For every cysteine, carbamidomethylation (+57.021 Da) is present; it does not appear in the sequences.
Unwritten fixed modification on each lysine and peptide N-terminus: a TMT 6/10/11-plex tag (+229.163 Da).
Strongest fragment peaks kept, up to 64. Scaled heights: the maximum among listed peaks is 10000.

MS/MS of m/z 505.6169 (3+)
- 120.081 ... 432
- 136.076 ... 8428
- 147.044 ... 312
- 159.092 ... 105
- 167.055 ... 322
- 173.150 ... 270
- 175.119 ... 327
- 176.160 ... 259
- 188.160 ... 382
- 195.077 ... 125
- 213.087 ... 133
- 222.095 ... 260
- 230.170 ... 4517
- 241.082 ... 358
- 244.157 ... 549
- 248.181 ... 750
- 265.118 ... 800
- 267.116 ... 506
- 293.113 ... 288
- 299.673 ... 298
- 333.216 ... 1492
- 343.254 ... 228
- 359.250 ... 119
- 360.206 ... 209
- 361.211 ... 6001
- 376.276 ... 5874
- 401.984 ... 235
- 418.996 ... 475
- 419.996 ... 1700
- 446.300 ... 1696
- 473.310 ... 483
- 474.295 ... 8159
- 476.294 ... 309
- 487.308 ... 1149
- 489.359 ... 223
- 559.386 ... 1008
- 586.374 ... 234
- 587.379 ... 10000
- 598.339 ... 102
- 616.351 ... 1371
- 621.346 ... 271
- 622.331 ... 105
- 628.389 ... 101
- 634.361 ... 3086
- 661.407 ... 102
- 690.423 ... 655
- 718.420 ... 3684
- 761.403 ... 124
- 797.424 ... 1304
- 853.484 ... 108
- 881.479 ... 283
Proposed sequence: MILMYEEK
Match probability: 0.99
Could also be: n/a
Modifications: only the fixed ones
Formula: C63[13C]8H117N11[15N]2O18S2
Monoisotopic mass: 1513.8290 Da
Precursor error: -0.1 ppm
Share of listed intensity explained: 86%
Backbone bonds with an ion: 6 of 7
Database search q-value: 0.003
Source protein: Allograft inflammatory factor 1 (AIF1, P55008)
Species: Homo sapiens
Order not shown by the fragments: none
Identified fragments:
- 120.081 ... 432 ?
- 136.076 ... 8428 immonium Y
- 147.044 ... 312 ?
- 159.092 ... 105 ?
- 167.055 ... 322 ?
- 173.150 ... 270 ?
- 175.119 ... 327 ?
- 176.160 ... 259 ?
- 188.160 ... 382 ?
- 195.077 ... 125 ?
- 213.087 ... 133 ?
- 222.095 ... 260 ?
- 230.170 ... 4517 cleaved tag
- 241.082 ... 358 ?
- 244.157 ... 549 y2-H2O++
- 248.181 ... 750 ?
- 265.118 ... 800 int(YE-CO)
- 267.116 ... 506 ?
- 293.113 ... 288 int(YE)
- 299.673 ... 298 ?
- 333.216 ... 1492 a1
- 343.254 ... 228 ?
- 359.250 ... 119 y1-NH3
- 360.206 ... 209 ?
- 361.211 ... 6001 b1
- 376.276 ... 5874 y1
- 401.984 ... 235 ?
- 418.996 ... 475 ?
- 419.996 ... 1700 ?
- 446.300 ... 1696 a2
- 473.310 ... 483 ?
- 474.295 ... 8159 b2
- 476.294 ... 309 ?
- 487.308 ... 1149 y2-H2O
- 489.359 ... 223 ?
- 559.386 ... 1008 a3
- 586.374 ... 234 ?
- 587.379 ... 10000 b3
- 598.339 ... 102 ?
- 616.351 ... 1371 y3-H2O
- 621.346 ... 271 ?
- 622.331 ... 105 ?
- 628.389 ... 101 ?
- 634.361 ... 3086 y3
- 661.407 ... 102 ?
- 690.423 ... 655 a4
- 718.420 ... 3684 b4
- 761.403 ... 124 ?
- 797.424 ... 1304 y4
- 853.484 ... 108 a5
- 881.479 ... 283 b5

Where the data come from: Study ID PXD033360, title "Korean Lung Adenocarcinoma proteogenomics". The sample analysed here came from Homo sapiens. Sample details: material: lung tissue; clinical group: never-smoker lung adenocarcinoma without EGFR or ALK alteration; extract: tryptic peptides, high-pH reversed-phase fraction, global proteome; fraction: 14. Cleaved with trypsin. Fragmentation: HCD; instrument: Q Exactive.